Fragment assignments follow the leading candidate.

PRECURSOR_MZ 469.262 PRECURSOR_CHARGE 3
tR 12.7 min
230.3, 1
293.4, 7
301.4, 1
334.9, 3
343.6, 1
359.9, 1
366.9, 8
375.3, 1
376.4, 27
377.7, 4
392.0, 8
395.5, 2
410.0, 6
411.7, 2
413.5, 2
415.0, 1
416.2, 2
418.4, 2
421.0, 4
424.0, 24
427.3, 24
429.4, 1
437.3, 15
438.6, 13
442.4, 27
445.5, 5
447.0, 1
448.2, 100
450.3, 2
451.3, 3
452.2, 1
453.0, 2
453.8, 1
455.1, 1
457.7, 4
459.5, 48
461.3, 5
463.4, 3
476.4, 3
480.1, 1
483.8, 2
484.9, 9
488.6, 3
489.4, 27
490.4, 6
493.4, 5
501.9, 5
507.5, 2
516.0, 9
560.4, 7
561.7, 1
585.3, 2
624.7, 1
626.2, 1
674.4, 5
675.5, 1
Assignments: 459.5 [b6++]; 376.4 [y1]; 489.4 [y2]; 424.0 [b5++]; 516.0 [b7++]; 484.9 [y6++]; 366.9 [b4++]; 560.4 [y3]; 490.4 [y2 iso1]; 674.4 [y4]; 585.3 [b3]; 675.5 [y4 iso1]
Possible sequences: {"[TMT6plex]-AHM[Oxidation]M[Oxidation]NAIK[TMT6plex]": 0.99}
Mods: a TMT 6/10/11-plex tag on the N-terminus, oxidation on M3, oxidation on M4 and a TMT 6/10/11-plex tag on K8
Monoisotopic mass: 1404.7623 Da
Share of listed intensity explained: 38%
Bonds covered: 6 of 7
Species: Homo sapiens

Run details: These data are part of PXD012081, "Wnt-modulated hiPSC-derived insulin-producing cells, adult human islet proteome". Organism of origin: Homo sapiens. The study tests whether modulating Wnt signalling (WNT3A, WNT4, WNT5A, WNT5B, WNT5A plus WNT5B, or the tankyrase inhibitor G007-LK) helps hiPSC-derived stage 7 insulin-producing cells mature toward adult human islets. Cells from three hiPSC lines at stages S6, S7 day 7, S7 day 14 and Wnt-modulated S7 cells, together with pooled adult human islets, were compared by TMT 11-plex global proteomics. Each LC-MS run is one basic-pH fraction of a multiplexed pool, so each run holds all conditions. The sample: run type: fraction series; material: hiPSC-derived pancreatic endocrine cells and adult pancreatic islets (mixed in TMT pool); extract: basic pH reversed-phase peptide fraction. Digestion protease: trypsin. Instrument: Orbitrap Fusion (fragmentation by CID). The fragment scans are low resolution (about ±0.5 m/z).